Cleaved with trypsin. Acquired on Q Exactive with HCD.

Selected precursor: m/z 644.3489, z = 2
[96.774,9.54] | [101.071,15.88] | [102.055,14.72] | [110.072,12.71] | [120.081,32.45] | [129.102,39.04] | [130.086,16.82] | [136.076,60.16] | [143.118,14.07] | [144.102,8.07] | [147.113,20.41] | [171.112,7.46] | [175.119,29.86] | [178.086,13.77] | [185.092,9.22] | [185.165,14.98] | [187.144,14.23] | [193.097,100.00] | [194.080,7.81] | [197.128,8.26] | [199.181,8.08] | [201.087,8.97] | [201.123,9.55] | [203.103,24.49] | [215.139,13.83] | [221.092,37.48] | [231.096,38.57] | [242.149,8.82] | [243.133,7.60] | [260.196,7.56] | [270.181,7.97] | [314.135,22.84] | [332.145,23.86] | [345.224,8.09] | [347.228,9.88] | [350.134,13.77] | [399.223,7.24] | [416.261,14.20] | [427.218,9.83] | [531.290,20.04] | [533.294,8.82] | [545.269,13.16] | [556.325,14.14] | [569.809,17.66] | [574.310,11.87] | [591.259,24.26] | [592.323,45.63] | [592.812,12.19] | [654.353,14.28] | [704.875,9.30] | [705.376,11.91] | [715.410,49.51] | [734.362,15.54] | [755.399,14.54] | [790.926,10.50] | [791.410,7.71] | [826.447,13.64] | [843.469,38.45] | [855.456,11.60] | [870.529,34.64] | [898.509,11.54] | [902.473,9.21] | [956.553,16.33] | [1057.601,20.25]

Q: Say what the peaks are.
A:
ion	m/z
y1+ +R	175.119
y4+ +LAG	416.261
y5+ +D	531.290
y7+ +AI	715.410
y8+ +Q	843.469
y9+ +L	956.553
y10+ +T	1057.601
b2+ +TE	231.096
b3+ +T	332.145
y8-NH3+	826.447
b3-H2O+	314.135
b4-H2O+	427.218
a2+	203.103
int(LAG)	242.149
imm. Q	101.071
imm. E	102.055

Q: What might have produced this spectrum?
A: TETLQAIDLAGR
Estimated probability: 0.99
Runners-up: none close

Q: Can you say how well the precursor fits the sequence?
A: m/z (calc) = 644.3488; error = +0.2 ppm.

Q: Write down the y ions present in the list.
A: y1, y4, y5, y7, y8, y9 and y10.